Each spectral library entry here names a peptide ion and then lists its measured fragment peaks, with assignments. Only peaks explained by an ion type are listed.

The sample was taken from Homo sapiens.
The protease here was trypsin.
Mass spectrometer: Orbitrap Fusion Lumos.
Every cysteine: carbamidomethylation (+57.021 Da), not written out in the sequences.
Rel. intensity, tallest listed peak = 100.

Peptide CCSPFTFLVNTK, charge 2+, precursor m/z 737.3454
BEGIN PEAKS
133.043 / 20 [a1]
248.160 / 13 [y2]
293.073 / 12 [a2]
321.069 / 66 [b2]
346.177 / 11 [internal PFT]
362.204 / 47 [y3]
408.100 / 56 [b3]
461.272 / 35 [y4]
493.245 / 10 [internal PFTF]
574.355 / 23 [y5]
606.327 / 20 [internal PFTFL]
721.423 / 26 [y6]
822.470 / 37 [y7]
969.531 / 17 [y8]
1049.571 / 11 [y9-NH3]
1066.588 / 100 [y9]
1136.607 / 11 [y10-NH3]
1153.617 / 63 [y10]
END PEAKS
Match confidence: 0.99

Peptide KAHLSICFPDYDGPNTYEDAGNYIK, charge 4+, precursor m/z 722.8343
BEGIN PEAKS
212.103 / 12 [internal PN]
213.087 / 22 [internal PD]
260.197 / 13 [y2]
269.125 / 12 [internal GPN]
335.135 / 11 [internal GNY]
376.150 / 10 [internal PDY]
405.719 / 25 [b7^2]
423.261 / 15 [y3]
450.283 / 13 [b4]
479.253 / 21 [b8^2]
491.178 / 31 [internal PDYD]
537.311 / 14 [b5]
548.199 / 13 [internal PDYDG]
585.292 / 11 [b10^2]
594.324 / 38 [y5]
650.399 / 17 [b6]
665.362 / 43 [y6]
752.848 / 15 [b13^2]
780.389 / 72 [y7]
810.427 / 34 [b7]
891.419 / 17 [y8-H2O]
899.912 / 13 [b16-H2O^2]
909.429 / 100 [y8]
929.498 / 9 [a8]
957.492 / 48 [b8]
1072.493 / 38 [y9]
1169.572 / 10 [b10]
1173.541 / 10 [y10]
1447.667 / 11 [b12]
1504.690 / 10 [b13]
END PEAKS
Match confidence: 0.99